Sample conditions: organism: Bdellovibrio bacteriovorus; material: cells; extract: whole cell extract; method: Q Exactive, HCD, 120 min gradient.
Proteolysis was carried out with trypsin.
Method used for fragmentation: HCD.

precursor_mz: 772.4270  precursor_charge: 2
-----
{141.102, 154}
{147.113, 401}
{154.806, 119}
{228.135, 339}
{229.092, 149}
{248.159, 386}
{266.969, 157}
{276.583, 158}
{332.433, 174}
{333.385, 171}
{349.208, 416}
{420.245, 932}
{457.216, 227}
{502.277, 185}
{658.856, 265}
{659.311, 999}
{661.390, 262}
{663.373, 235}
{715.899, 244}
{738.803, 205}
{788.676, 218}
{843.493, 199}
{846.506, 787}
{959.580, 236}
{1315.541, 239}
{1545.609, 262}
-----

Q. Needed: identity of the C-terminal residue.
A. K (lysine).

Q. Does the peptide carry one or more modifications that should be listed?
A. Yes, the peptide bears carbamidomethylation on K7.

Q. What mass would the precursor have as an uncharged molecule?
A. 1542.839 Da, i.e. (m/z − 1.00728) × 2.

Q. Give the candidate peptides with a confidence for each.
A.
1. INNDQIK[Carbamidomethyl]QIATTK: 0.90

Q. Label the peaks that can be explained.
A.
m/z 147.11: y1
m/z 228.14: b2
m/z 229.09: internal-NN
m/z 248.16: y2
m/z 349.21: y3
m/z 420.25: y4
m/z 658.86: y11(2+)
m/z 661.39: y6
m/z 846.51: y7
m/z 959.58: y8

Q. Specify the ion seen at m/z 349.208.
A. The peak at m/z 349.208 is y3: the last 3 residues (TTK), charge 1+.

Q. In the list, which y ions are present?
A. y1, y2, y3, y4, y6, y7, y8 and y11.

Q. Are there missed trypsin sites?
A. The peptide contains none.